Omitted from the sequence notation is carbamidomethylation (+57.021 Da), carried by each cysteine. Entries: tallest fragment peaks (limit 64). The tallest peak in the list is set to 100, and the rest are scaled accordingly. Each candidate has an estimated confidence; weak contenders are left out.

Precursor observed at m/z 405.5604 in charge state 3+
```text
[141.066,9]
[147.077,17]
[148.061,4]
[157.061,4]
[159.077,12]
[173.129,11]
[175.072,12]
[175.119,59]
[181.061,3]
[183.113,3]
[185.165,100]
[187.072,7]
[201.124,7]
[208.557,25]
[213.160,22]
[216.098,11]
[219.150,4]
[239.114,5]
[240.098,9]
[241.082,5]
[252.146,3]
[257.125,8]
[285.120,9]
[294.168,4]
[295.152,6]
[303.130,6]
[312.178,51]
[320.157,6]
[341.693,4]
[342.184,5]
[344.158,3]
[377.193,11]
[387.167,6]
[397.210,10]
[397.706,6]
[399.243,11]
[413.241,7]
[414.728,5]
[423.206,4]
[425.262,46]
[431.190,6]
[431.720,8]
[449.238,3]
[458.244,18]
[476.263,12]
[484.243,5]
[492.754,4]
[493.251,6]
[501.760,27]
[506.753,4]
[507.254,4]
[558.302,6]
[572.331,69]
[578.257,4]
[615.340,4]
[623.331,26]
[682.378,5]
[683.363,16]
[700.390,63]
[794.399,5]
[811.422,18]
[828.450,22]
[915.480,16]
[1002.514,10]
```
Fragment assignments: internal SS-CO (147.077), internal SS-H2O (157.061), internal LS-CO (173.129), internal SS (175.072), y1 (175.119), internal LS-H2O (183.113), a2 (185.165), internal LS (201.124), b2 (213.160), internal SQ (216.098), internal QQ (257.125), internal SSQ-H2O (285.120), y2-H2O (294.168), y2-NH3 (295.152), internal SSQ (303.130), y2 (312.178), y5-NH3^2+ (342.184), internal SQQ (344.158), y6^2+ (414.728), y3 (425.262), internal SSQQ (431.190), y7-H2O^2+ (449.238), y7^2+ (458.244), y8-H2O^2+ (492.754), y8-NH3^2+ (493.251), y8^2+ (501.760), y9^2+ (558.302), y4 (572.331), y5-NH3 (683.363), y5 (700.390), y6-NH3 (811.422), y6 (828.450), y7 (915.480), y8 (1002.514)
Assignment: VLSSQQFLHR
Confidence in the match: 99%
Modifications: none
Theoretical neutral mass: 1213.6568 Da
Precursor error: +2.1 ppm
Precursor neutral mass: 1213.659 Da
Residues whose order the peaks leave open: none

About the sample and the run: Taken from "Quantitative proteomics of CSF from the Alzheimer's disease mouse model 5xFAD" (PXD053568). Origin (species): Mus musculus. Experimental condition: material: cerebrospinal fluid. Enzymatic digestion was performed using trypsin. Acquired on Q Exactive HF with HCD.